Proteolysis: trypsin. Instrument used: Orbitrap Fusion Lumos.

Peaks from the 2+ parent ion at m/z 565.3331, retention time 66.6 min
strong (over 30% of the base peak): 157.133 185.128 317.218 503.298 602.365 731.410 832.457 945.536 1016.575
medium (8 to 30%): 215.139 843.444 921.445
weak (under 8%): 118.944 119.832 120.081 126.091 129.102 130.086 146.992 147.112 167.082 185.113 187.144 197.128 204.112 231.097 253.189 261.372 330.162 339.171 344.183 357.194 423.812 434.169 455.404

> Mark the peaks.
- 126.09: imm(K(ac)-NH3)
- 129.10: y1-H2O+
- 130.09: y1-NH3+
- 147.11: y1+
- 157.13: a2+
- 185.13: b2+
- 187.14: int. LT-CO
- 197.13: int. LT-H2O
- 215.14: int. LT
- 231.10: int. TE
- 317.22: y2+
- 330.16: int. TEV
- 344.18: int. LTE
- 357.19: int. WK[Acetyl]
- 503.30: y3+
- 602.37: y4+
- 731.41: y5+
- 832.46: y6+
- 945.54: y7+
- 1016.58: y8+

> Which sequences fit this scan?
IALTEVWK[Acetyl]K
Chance of being right: 90%
Also possible: none found